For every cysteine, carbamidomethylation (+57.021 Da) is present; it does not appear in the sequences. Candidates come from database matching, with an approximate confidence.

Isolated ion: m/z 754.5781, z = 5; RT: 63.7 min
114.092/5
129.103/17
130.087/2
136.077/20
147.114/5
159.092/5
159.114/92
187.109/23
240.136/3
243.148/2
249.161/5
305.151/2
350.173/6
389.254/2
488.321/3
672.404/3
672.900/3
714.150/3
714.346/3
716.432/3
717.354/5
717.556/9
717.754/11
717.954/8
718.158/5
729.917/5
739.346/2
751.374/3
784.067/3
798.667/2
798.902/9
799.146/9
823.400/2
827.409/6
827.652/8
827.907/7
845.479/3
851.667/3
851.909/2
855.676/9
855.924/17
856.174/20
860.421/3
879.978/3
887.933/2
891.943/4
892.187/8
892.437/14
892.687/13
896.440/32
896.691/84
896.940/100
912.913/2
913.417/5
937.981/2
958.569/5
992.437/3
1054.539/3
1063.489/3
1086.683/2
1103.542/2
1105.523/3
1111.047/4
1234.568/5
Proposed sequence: SVYIDARDEELEKDTMDNWDEKKLEEVVNKK, 90%
PTMs: none
Formula: C162H258N42O59S
Precursor error: +9.0 ppm
Backbone bonds with an ion: 12 of 30
Source protein: Zinc finger CCCH domain-containing protein 15 (ZC3H15, Q8WU90)
Taxon: Homo sapiens
Measured neutral mass: 3767.854 Da
Peak identities: 147.11 is y1 | 389.25 is y3 | 488.32 is y4 | 716.43 is y6 | 845.48 is y7 | 958.57 is y8 | 672.40 is y11 2+ | 729.92 is y12 2+ | 879.98 is y14 2+ | 1111.05 is y18 2+ | 717.35 is y29 5+ | 187.11 is b2 | 350.17 is b3 | 129.10 is y1-H2O | 130.09 is y1-NH3 | 823.40 is b14-H2O 2+ | 159.11 is a2 | 136.08 is immonium Y | 159.09 is immonium W | 672.90 is y11 2+ isotope | 717.56 is y29 5+ isotope | 717.75 is y29 5+ 2nd isotope | 717.95 is y29 5+ 3rd isotope

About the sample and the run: Organism of origin: Homo sapiens. Conditions of this sample: extract: whole proteome; method: triplex SILAC (light/medium/heavy), basic reversed-phase fractionation, Q Exactive; silac mix: light DMSO, medium lenalidomide 1 uM, heavy lenalidomide 10 uM; fraction: 21. Proteins were digested with trypsin. Precursors were fragmented using HCD.